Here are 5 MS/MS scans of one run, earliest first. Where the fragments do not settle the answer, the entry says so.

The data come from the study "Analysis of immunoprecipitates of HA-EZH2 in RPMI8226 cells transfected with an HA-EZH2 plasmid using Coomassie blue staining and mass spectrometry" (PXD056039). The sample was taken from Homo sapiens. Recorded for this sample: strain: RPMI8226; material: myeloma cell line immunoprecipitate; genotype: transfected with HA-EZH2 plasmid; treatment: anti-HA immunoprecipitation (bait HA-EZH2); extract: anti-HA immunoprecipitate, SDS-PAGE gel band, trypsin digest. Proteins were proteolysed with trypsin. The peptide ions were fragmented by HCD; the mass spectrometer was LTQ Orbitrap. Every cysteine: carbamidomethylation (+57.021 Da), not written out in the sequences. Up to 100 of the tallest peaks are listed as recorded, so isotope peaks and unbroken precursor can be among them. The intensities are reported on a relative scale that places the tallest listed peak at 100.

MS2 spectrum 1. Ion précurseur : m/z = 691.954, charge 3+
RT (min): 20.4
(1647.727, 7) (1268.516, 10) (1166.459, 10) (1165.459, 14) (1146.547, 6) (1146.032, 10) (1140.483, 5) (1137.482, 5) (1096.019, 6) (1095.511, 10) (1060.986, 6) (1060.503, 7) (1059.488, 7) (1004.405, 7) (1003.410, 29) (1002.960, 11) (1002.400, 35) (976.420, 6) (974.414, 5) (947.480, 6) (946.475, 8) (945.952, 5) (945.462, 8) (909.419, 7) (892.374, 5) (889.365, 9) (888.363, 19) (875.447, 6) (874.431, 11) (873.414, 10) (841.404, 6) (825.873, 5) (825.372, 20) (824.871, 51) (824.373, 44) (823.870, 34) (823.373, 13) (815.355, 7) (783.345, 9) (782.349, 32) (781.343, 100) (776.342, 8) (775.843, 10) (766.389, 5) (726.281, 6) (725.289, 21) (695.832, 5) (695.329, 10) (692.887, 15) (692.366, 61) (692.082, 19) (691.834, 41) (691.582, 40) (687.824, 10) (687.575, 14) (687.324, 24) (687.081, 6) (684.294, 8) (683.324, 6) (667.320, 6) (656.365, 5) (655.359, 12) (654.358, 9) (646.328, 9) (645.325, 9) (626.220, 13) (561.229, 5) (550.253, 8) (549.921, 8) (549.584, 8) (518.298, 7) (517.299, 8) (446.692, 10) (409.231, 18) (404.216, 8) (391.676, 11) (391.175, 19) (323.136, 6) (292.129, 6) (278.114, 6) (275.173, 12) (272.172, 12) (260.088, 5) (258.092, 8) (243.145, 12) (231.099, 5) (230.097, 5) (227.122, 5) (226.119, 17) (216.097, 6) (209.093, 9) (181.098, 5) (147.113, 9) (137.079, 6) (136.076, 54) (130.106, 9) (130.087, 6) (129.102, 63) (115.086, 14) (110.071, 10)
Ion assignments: 272.17: y2 +PR, 409.23: y3 +H, 684.29: y5 +CD, 781.34: y6 +P, 391.18: y6^2+, 260.09: b3 +DGS, 626.22: b6 +S[Formyl]NH, 725.29: b7 +V, 888.36: b8 +Y, 1002.40: b9 +N, 1165.46: b10 +Y, 892.37: y7-NH3, 446.69: y7-NH3^2+, 110.07: immonium H, 136.08: immonium Y, 137.08: immonium Y M+1, 391.68: y6^2+ M+1, 782.35: y6 M+1, 889.37: b8 M+1, 1003.41: b9 M+1, 1004.41: b9 M+2, 1166.46: b10 M+1
Putative peptide: DGSS[Formyl]NHVYNYQPCDHPR
Confidence: fair, 70%
Other candidates: DGS[Formyl]SNHVYNYQPCDHPR (speculative, 10%); another sequence or form (speculative, 20%)
Same sequence; the site is what is uncertain.

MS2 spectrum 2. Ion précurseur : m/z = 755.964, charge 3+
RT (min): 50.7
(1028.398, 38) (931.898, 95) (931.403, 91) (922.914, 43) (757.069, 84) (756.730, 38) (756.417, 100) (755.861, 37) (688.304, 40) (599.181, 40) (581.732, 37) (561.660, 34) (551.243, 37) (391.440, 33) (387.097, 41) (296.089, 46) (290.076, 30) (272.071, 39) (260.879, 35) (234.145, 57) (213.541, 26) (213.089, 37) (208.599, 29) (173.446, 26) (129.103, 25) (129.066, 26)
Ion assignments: 234.15: y2 +SK, 551.24: y4 +W[Oxidation]D, 688.30: y5 +H, 581.73: y10^2+, 931.40: y16^2+, 290.08: b2 +EC, 129.10: y1-H2O, 272.07: b2-H2O, 387.10: b3-H2O, 599.18: b5-H2O, 129.07: internal-GA, 213.09: internal-DP, 931.90: y16^2+ M+1
Putative peptide: ECDPDLCLTCGAADHW[Oxidation]DSK
Confidence: speculative, 35%
Other candidates: another sequence or form (fair, 65%)

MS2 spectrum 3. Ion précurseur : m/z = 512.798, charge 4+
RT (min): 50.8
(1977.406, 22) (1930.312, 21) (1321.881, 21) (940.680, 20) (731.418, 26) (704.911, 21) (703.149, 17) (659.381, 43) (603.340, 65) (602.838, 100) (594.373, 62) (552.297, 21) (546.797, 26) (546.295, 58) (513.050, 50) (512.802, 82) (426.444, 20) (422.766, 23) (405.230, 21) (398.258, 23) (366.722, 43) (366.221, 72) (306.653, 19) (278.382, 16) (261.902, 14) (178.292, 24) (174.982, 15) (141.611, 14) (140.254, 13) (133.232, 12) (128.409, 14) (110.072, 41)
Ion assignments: 546.30: y10^2+, 602.84: y11^2+ +L, 659.38: y12^2+ +I, 398.26: b3 +RIQ, 594.37: b5 +PV, 366.22: b6^2+ +H, 422.77: b7^2+ +I, 512.80: precursor^4+, 110.07: immonium H, 366.72: b6^2+ M+1, 513.05: precursor^4+ M+1, 546.80: y10^2+ M+1, 603.34: y11^2+ M+1
Putative peptide: RIQPVHILTSVS[Formyl]SLRGTR
Confidence: speculative, 10%
Other candidates: RIQPVHILTS[Formyl]VSSLRGTR (speculative, 10%); RIQPVHILTSVSS[Formyl]LRGTR (speculative, 10%); RIQPVHILT[Formyl]SVSSLRGTR (speculative, 5%); another sequence or form (fair, 65%)
Same sequence; the site is what is uncertain.

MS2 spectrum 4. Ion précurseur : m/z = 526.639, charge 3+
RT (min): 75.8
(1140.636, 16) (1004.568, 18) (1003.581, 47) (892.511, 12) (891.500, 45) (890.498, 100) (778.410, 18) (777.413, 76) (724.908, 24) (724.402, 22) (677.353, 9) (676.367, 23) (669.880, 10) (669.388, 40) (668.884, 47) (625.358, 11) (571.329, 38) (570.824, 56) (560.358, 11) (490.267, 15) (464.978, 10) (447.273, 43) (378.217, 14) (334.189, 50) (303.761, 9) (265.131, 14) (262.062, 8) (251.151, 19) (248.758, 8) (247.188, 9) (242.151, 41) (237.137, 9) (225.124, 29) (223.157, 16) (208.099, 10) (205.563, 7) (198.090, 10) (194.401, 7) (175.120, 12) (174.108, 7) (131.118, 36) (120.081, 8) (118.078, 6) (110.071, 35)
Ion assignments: 175.12: y1 +R, 490.27: y4 +S[Formyl]SL, 676.37: y6 +SV, 777.41: y7 +T, 890.50: y8 +L, 1003.58: y9 +I, 1140.64: y10 +H, 570.82: y10^2+, 668.88: y12^2+ +PV, 242.15: b2 +IQ, 724.40: y13-NH3^2+, 225.12: b2-NH3, 223.16: internal-HI-CO, 237.14: internal-VH, 251.15: internal-HI, 334.19: internal-PVH, 447.27: internal-PVHI, 560.36: internal-PVHIL, 110.07: immonium H, 571.33: y10^2+ M+1, 669.39: y12^2+ M+1, 724.91: y13-NH3^2+ M+1, 778.41: y7 M+1, 891.50: y8 M+1, 892.51: y8 M+2
Putative peptide: IQPVHILTSVS[Formyl]SLR
Confidence: tentative, 45%
Other candidates: IQPVHILTSVSS[Formyl]LR (tentative, 45%); another sequence or form (speculative, 10%)
Same sequence; the site is what is uncertain.
From protein: Histone-lysine N-methyltransferase EZH2 (EZH2, Q15910)

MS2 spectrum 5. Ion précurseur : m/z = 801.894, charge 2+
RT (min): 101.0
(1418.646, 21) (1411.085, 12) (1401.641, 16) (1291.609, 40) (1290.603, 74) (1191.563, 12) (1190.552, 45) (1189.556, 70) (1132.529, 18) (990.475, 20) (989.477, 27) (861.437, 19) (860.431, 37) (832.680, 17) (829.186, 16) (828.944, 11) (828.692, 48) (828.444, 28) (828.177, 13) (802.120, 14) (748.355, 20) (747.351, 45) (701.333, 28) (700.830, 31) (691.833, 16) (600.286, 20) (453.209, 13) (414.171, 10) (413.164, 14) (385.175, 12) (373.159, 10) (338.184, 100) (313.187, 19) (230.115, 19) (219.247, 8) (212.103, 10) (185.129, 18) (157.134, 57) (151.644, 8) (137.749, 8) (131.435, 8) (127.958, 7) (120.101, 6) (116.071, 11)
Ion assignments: 338.18: y2 +YR, 453.21: y3 +D, 600.29: y4 +F, 747.35: y5 +F, 860.43: y6 +L, 989.48: y7 +E, 1132.53: y8 +E[Methyl], 1189.56: y9 +G, 1290.60: y10 +T, 1418.65: y11 +Q, 185.13: b2 +AI, 313.19: b3 +Q, 1401.64: y11-NH3, 700.83: y11-H2O^2+, 157.13: a2, 212.10: internal-QT-H2O, 230.12: internal-QT, 701.33: y11-H2O^2+ M+1, 748.36: y5 M+1, 861.44: y6 M+1, 990.48: y7 M+1, 1190.55: y9 M+1, 1191.56: y9 M+2, 1291.61: y10 M+1
Putative peptide: AIQTGE[Methyl]ELFFDYR
Confidence: good, 90%
Bond coverage: 10 of 12
From protein: Histone-lysine N-methyltransferase EZH2 (EZH2, Q15910)
Order not fixed by the main ion series: A1-I2, Y12-R13